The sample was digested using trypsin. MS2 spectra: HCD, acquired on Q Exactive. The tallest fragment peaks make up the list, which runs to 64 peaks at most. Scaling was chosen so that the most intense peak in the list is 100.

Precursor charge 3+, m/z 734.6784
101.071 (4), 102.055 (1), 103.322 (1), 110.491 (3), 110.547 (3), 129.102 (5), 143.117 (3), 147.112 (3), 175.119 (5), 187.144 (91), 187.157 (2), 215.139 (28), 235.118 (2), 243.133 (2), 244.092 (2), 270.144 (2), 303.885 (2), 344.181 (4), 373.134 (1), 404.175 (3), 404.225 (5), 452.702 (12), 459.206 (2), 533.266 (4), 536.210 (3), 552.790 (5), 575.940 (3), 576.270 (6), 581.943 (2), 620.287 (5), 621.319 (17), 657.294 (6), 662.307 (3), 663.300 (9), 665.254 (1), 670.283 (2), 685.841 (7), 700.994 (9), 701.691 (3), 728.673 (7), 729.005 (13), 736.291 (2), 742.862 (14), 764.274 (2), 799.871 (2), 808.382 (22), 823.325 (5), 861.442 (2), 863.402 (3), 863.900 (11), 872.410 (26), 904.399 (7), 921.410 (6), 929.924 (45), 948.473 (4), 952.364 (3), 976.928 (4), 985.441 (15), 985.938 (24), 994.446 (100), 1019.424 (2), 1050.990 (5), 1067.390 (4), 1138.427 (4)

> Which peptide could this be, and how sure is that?
  TLEDQMNEHRSKAEETQR	secure, 99%

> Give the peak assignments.
Imm-Q at 101.071 | Imm-E at 102.055 | y1 at 175.119 | a2 at 187.144 | b2 at 215.139 | LE internal at 243.133 | DQ internal at 244.092 | b3 at 344.181 | EDQ internal at 373.134 | y3 at 404.225 | b4 at 459.206 | y4 at 533.266 | y9²⁺ at 552.790 | y15³⁺ at 620.287 | y10²⁺ at 621.319 | y5 at 662.307 | y16³⁺ at 663.300 | y11²⁺ at 685.841 | y17³⁺ at 700.994 | p-H2O³⁺ at 728.673 | p-NH3³⁺ at 729.005 | y12²⁺ at 742.862 | y13-NH3²⁺ at 799.871 | y13²⁺ at 808.382 | y7 at 861.442 | y14-H2O²⁺ at 863.402 | y14-NH3²⁺ at 863.900 | y14²⁺ at 872.410 | y15-NH3²⁺ at 921.410 | y15²⁺ at 929.924 | y8 at 948.473 | y16-H2O²⁺ at 985.441 | y16-NH3²⁺ at 985.938 | y16²⁺ at 994.446 | y17²⁺ at 1050.990